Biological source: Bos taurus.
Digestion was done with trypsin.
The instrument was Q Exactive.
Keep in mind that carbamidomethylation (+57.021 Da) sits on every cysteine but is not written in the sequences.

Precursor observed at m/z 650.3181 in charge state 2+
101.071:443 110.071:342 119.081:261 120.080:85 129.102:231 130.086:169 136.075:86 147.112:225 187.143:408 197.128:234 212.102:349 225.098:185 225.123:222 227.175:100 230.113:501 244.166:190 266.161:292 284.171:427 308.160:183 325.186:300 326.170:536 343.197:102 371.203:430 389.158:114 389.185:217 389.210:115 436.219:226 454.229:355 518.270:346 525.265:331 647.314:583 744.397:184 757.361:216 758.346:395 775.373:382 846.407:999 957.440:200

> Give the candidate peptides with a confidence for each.
1. [-17.0265]-QLTQAQEFSHK, 99%

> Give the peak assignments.
846.407	y7
647.314	y5
326.170	b3
230.113	TQ internal
101.071	imm. Q
371.203	y3
284.171	y2
758.346	y6-NH3
775.373	y6
454.229	b4
212.102	TQ-H2O internal
518.270	y4
110.071	imm. H
525.265	b5
325.186	LTQ-H2O internal
266.161	y2-H2O
197.128	a2
129.102	y1-H2O
436.219	b4-H2O
147.112	y1
225.123	b2
757.361	y6-H2O
957.440	y8-NH3
225.098	SH internal
308.160	b3-H2O
130.086	y1-NH3
343.197	LTQ internal
120.080	imm. F